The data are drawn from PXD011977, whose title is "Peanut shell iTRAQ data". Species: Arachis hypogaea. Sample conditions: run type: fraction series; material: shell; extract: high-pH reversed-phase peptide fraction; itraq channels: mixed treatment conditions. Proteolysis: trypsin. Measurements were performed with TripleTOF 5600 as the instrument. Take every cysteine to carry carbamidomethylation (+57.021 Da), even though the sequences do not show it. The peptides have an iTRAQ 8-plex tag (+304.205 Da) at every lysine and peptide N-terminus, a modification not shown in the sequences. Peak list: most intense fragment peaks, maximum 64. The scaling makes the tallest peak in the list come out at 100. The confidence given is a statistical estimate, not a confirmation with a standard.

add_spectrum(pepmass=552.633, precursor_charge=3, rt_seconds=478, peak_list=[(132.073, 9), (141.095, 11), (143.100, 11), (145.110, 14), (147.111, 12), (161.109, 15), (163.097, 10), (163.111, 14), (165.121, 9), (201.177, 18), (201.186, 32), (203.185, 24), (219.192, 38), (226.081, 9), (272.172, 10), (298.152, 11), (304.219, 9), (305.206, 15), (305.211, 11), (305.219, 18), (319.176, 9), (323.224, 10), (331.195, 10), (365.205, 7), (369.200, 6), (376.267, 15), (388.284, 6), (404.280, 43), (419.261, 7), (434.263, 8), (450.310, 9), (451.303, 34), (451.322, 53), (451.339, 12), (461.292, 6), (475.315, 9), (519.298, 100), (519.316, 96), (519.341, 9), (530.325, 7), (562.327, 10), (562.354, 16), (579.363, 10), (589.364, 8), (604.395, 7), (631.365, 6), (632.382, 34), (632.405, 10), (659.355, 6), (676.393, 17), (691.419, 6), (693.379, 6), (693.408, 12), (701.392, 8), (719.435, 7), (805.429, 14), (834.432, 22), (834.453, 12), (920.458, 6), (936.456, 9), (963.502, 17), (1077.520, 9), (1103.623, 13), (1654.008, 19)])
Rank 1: VDISDENQK
Est. probability: 0.99
Chemical formula: C56[13C]14H118N18[15N]2O25 | Monoisotopic mass: 1654.8987 Da | Intensity explained: 34% | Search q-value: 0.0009 | Order not fixed by the main ion series: none
Assignments: {"y1": 451.322, "y3": 693.408, "b1": 404.280, "b2": 519.316, "b3": 632.382, "b4": 719.435, "b5": 834.453, "b6": 963.502, "b7": 1077.520, "y2-NH3": 562.354, "y3-NH3": 676.393, "y4-NH3": 805.429, "y5-NH3": 920.458, "a3": 604.395, "cleaved tag": 305.211}